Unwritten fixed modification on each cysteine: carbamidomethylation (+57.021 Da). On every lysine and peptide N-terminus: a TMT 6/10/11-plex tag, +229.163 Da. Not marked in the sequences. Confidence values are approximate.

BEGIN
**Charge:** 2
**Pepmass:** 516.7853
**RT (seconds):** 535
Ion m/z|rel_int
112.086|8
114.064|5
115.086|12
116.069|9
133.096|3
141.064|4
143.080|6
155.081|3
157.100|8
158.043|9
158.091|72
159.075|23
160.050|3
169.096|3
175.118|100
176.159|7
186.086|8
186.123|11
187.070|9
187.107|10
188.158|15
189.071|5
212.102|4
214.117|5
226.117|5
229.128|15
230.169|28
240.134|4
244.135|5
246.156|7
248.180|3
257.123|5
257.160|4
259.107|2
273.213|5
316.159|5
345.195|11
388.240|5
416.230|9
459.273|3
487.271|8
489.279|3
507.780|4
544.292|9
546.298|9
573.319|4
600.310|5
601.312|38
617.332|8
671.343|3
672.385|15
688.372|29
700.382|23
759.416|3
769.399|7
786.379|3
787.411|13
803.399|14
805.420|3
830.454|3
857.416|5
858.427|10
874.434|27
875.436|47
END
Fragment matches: 175.118 y1, 246.156 y2, 489.279 y5, 546.298 y6, 617.332 y7, 688.372 y8, 345.195 b1, 416.230 b2, 487.271 b3, 544.292 b4, 601.312 b5, 700.382 b6, 787.411 b7, 158.091 y1-NH3, 229.128 y2-NH3, 316.159 y3-NH3, 600.310 y7-NH3, 671.343 y8-NH3, 769.399 b7-H2O, 388.240 a2, 459.273 a3, 573.319 a5, 672.385 a6, 759.416 a7, 507.780 precursor-H2O++, 115.086 int(AA-CO), 141.064 int(SA-H2O), 143.080 int(AA), 159.075 int(SA), 169.096 int(VS-H2O), 186.086 int(AGG), 187.107 int(VS), 214.117 int(GGV), 257.123 int(AAGG), 112.086 imm. R-NH3, 230.169 whole tag
Shortlist: {"DAAGGVSAR": "99%"}
Modifications: only the fixed ones
Calculated mass: 1031.5563 Da
Precursor error: -0.2 ppm
Explained intensity: 69%
Bond coverage: 8 of 8
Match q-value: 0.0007
Order taken from the database: none

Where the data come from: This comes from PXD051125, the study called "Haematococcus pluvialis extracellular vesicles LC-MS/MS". The sample: organism: Haematococcus pluvialis; material: extracellular vesicles from culture medium; treatment: high light (350 µmol/m2/s) and sodium acetate (45 mM) stress; extract: exosome protein extraction kit, tryptic peptides; method: TMT labelling, HPLC fractionation, LC-MS/MS. Peptides were generated by digestion with trypsin.